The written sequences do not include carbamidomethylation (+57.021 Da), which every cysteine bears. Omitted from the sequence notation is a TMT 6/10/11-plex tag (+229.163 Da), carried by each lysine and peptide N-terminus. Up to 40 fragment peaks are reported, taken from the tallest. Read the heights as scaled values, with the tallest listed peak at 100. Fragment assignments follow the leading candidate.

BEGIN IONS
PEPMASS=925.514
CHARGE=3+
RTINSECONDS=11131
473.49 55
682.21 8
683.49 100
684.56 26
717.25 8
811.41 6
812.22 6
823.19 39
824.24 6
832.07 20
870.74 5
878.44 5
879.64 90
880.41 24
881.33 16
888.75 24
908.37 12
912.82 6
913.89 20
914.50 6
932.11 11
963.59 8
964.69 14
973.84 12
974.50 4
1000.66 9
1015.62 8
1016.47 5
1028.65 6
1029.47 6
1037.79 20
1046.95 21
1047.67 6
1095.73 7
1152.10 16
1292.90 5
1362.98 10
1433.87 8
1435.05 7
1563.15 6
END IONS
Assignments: y2 at 473.49 | b10(2+) at 682.21 | y4 at 683.49 | y4 M+1 at 684.56 | b13-H2O(2+) at 823.19 | b13(2+) at 832.07 | b14-H2O(2+) at 879.64 | b14(2+) at 888.75 | y6 at 912.82 | b15(2+) at 932.11 | b16-H2O(2+) at 973.84 | b7 at 1015.62 | b7 M+1 at 1016.47 | b17-H2O(2+) at 1037.79 | b17(2+) at 1046.95 | b19(2+) at 1152.10 | b10 at 1362.98 | b11 at 1433.87 | b11 M+1 at 1435.05
ID: VDTIDELFQ[Deamidated]AAQTLSTQPLPK (more likely than not, 75%)
Neutral mass: 2773.520 Da

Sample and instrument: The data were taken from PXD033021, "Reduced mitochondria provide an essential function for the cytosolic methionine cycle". The sample derives from Paratrimastix pyriformis. Recorded for this sample: material: cells; tmt channels: differential centrifugation subcellular fractions (LOPIT). Protease used: trypsin. The peptide ions were fragmented by CID; the mass spectrometer was Orbitrap Fusion. Low-resolution MS/MS; allow 0.5 m/z on fragment masses.